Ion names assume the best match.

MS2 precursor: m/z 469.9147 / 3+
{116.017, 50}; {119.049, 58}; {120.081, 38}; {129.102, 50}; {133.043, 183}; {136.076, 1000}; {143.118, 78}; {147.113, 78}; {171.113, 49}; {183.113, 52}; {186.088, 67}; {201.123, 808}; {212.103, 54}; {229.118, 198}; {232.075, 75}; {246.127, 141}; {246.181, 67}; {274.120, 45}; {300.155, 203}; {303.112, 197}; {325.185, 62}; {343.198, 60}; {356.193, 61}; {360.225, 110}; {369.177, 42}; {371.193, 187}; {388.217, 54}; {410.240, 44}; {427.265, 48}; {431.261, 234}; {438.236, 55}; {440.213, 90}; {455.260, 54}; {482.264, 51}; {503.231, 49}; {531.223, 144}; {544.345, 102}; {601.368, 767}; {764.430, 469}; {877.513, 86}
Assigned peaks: [(147.113, "y1 +K"), (246.181, "y2 +V"), (360.225, "y3 +N"), (431.261, "y4 +A"), (544.345, "y5 +L"), (601.368, "y6 +G"), (764.430, "y7 +Y"), (877.513, "y8 +I"), (229.118, "b2 +DL"), (300.155, "b3 +A"), (371.193, "b4 +A"), (531.223, "b5 +C[Carbamidomethyl]"), (129.102, "y1-H2O"), (343.198, "y3-NH3"), (201.123, "a2"), (503.231, "a5"), (143.118, "int. GL-CO"), (171.113, "int. GL"), (186.088, "int. AN"), (232.075, "int. AC[Carbamidomethyl]"), (246.127, "int. C[Carbamidomethyl]I-CO"), (274.120, "int. C[Carbamidomethyl]I"), (303.112, "int. AAC[Carbamidomethyl]"), (356.193, "int. GLAN"), (133.043, "imm(C(cam))"), (136.076, "imm(Y)")]
Suggested sequence: DLAAC[Carbamidomethyl]IYGLANVK (99%)
Mods: carbamidomethylation on C5
Formula: C62H102N16O19S
Precursor error: -0.4 ppm
Explained intensity: 88%
Cleavages seen: 11 of 12
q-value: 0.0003
Taxon: Nematostella vectensis
Precursor neutral mass: 1406.722 Da
Order not fixed by the main ion series: D1-L2

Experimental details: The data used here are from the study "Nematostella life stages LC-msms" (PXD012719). Taxon: Nematostella vectensis. Enzymatic digestion was performed using trypsin. Instrument for these spectra: Q Exactive. Fragment m/z values are singly charged equivalents where a charge could be assigned, and as recorded otherwise.